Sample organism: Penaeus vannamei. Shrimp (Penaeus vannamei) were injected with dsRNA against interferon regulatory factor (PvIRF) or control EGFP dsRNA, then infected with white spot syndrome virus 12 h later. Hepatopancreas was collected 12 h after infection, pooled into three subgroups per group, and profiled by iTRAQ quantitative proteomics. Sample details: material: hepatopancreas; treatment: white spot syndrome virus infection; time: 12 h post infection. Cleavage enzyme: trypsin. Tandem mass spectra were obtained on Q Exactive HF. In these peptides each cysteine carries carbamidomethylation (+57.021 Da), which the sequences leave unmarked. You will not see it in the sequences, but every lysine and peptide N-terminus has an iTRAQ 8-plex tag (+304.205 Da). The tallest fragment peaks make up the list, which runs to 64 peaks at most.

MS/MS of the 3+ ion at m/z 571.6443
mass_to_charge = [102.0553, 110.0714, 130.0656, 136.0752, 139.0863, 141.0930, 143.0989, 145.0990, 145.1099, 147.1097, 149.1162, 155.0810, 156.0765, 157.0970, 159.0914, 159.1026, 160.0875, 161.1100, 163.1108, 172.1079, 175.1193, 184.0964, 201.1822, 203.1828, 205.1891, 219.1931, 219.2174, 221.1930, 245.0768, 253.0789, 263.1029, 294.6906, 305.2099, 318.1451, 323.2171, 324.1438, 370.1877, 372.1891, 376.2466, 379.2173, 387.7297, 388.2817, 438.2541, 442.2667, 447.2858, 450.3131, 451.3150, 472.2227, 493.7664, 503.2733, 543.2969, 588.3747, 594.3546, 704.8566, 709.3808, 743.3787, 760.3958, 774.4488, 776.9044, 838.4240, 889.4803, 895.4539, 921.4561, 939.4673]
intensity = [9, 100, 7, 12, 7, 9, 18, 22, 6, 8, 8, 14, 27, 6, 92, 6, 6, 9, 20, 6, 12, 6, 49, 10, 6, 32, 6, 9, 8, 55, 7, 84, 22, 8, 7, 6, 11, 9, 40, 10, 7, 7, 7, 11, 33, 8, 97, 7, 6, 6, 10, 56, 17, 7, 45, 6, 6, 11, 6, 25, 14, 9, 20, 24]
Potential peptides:
#1 AAFDETWHK (99%)
Chemical formula: C65[13C]14H117N19[15N]2O21
Calculated monoisotopic mass: 1711.9143 Da
Error: -1.9 ppm
Backbone bonds with an ion: 8 of 8
Protein match: Thrombospondin-like N-terminal domain-containing protein (C7M84_002019, A0A3R7MDX3)
Precursor neutral mass: 1711.911 Da
Residues the ladder does not order: none
Fragment ions: imm E at 102.0553, imm H at 110.0714, imm W at 159.0914, int DE at 245.0768, int FD at 263.1029, y2^2 at 294.6906, tag ion at 305.2099, int WH at 324.1438, b1 at 376.2466, y3-17^2 at 379.2173, y3^2 at 387.7297, y4^2 at 438.2541, b2 at 447.2858, y1 at 451.3150, y5-18^2 at 493.7664, y2 at 588.3747, b3 at 594.3546, b4 at 709.3808, y3 at 774.4488, b5 at 838.4240, b6-18 at 921.4561, b6 at 939.4673